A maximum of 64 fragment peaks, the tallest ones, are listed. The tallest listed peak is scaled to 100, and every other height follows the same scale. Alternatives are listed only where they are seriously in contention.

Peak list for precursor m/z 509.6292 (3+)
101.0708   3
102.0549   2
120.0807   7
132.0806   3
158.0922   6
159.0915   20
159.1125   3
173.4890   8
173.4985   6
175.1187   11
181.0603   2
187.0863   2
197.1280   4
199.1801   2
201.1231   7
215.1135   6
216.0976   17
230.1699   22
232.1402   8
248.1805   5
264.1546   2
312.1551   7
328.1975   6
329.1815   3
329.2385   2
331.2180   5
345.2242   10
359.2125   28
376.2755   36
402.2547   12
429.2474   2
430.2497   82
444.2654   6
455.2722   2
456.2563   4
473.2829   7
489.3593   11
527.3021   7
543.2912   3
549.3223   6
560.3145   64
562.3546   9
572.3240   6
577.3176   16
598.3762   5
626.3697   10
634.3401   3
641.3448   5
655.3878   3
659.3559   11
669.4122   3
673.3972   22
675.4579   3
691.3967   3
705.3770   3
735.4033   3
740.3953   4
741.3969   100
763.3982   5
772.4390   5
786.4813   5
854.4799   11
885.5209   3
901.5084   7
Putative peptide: (+229.16)-EAPVDLLSQIGR
Assignment confidence: 99%
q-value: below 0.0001 | Observed mass: 1525.866 Da
Ions assigned:
101.0708   3 (imm(Q))
102.0549   2 (imm(E))
120.0807   7 (n/a)
132.0806   3 (n/a)
158.0922   6 (y(1)-NH3)
159.0915   20 (n/a)
159.1125   3 (n/a)
173.4890   8 (n/a)
173.4985   6 (n/a)
175.1187   11 (y(1))
181.0603   2 (n/a)
187.0863   2 (n/a)
197.1280   4 (int. PV)
199.1801   2 (n/a)
201.1231   7 (int. LS)
215.1135   6 (y(2)-NH3)
216.0976   17 (int. SQ)
230.1699   22 (whole tag)
232.1402   8 (y(2))
248.1805   5 (n/a)
264.1546   2 (n/a)
312.1551   7 (int. PVD)
328.1975   6 (y(3)-NH3)
329.1815   3 (int. LSQ)
329.2385   2 (n/a)
331.2180   5 (a(1))
345.2242   10 (y(3))
359.2125   28 (b(1))
376.2755   36 (n/a)
402.2547   12 (a(2))
429.2474   2 (n/a)
430.2497   82 (b(2))
444.2654   6 (n/a)
455.2722   2 (y(4)-H2O)
456.2563   4 (y(4)-NH3)
473.2829   7 (y(4))
489.3593   11 (n/a)
527.3021   7 (b(3))
543.2912   3 (y(5)-NH3)
549.3223   6 (y(10)^2+)
560.3145   64 (y(5))
562.3546   9 (n/a)
572.3240   6 (n/a)
577.3176   16 (n/a)
598.3762   5 (a(4))
626.3697   10 (b(4))
634.3401   3 (n/a)
641.3448   5 (n/a)
655.3878   3 (y(6)-H2O)
659.3559   11 (n/a)
669.4122   3 (n/a)
673.3972   22 (y(6))
675.4579   3 (n/a)
691.3967   3 (n/a)
705.3770   3 (n/a)
735.4033   3 (n/a)
740.3953   4 (n/a)
741.3969   100 (b(5))
763.3982   5 (n/a)
772.4390   5 (n/a)
786.4813   5 (y(7))
854.4799   11 (b(6))
885.5209   3 (n/a)
901.5084   7 (y(8))

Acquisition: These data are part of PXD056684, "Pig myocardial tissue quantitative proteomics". In terms of species, the sample is from Sus scrofa domesticus. Conditions of this sample: strain: Large White; material: myocardial tissue. The digestion used trypsin. Which instrument and fragmentation? Orbitrap Fusion and HCD.